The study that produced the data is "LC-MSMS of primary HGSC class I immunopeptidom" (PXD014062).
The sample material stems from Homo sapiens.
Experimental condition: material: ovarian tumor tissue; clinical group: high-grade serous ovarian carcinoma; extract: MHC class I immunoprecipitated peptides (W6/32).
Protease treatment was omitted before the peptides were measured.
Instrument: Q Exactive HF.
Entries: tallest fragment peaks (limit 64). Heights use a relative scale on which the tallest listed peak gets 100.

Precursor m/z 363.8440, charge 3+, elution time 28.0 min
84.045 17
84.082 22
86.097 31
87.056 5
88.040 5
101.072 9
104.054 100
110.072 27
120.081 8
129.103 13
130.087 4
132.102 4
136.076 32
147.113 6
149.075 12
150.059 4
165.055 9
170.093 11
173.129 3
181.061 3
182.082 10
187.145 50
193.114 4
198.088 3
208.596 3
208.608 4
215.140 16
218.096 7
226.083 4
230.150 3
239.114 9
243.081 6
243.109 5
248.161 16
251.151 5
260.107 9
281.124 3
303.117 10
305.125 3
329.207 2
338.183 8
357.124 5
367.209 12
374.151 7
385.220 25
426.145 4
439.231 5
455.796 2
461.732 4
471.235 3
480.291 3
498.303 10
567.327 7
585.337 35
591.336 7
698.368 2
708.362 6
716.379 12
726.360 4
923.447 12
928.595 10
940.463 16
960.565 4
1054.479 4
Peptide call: MQNMSIHTK (0.99)
Precursor error: -0.5 ppm; Matched intensity: 63%; From protein: Keratin, type II cytoskeletal 8 (KRT8, P05787); Location: 406-414; Taxon: Homo sapiens; Neutral mass: 1088.510 Da; Order not shown by the fragments: M1-Q2
Marked peaks:
ion	m/z
imm Q-NH3	84.05
imm K-NH3	84.08
imm L/I	86.10
imm N	87.06
imm Q	101.07
imm M	104.05
imm H	110.07
y1-H2O	129.10
y1-NH3	130.09
y1	147.11
y3^2+	193.11
y2-H2O	230.15
int. HT	239.11
b2-NH3	243.08
int. QN	243.11
y2	248.16
int. IH	251.15
b2	260.11
int. SIH	338.18
b3-NH3	357.12
y3-H2O	367.21
b3	374.15
y3	385.22
int. SIHT	439.23
y8-NH3^2+	471.24
y4-H2O	480.29
y4	498.30
y5-H2O	567.33
y5	585.34
y6-H2O	698.37
y6	716.38
y8-H2O	940.46